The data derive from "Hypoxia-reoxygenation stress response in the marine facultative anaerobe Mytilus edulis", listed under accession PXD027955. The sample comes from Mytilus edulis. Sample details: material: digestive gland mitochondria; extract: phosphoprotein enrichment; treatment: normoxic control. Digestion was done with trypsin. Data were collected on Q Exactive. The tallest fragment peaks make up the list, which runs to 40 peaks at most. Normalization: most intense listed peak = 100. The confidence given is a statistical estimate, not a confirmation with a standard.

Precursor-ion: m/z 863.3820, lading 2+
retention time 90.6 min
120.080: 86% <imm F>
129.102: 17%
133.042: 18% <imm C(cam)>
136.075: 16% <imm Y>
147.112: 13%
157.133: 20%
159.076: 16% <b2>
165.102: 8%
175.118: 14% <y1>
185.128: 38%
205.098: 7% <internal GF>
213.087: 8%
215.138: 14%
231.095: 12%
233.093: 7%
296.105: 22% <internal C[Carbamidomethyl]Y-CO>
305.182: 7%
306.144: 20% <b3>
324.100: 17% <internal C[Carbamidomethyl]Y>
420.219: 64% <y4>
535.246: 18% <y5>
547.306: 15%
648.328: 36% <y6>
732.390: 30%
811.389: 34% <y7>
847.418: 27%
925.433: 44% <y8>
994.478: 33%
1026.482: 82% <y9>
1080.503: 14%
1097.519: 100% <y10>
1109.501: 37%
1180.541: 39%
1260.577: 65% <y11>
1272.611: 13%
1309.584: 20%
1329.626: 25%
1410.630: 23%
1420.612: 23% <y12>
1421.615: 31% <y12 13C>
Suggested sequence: TGFC[Carbamidomethyl]YATNYLDASSR
Conf.: 0.99
Mods: carbamidomethylation on C4
Precursor mass error: +1.7 ppm
Matched intensity: 63%
Bonds covered: 11 of 14
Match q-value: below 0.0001
Source protein: Beta-lactamase-related domain-containing protein (MEDL_13152, A0A8S3QUN7)
Measured neutral mass: 1724.749 Da
Residues the ladder does not order: T1-G2, A12-S14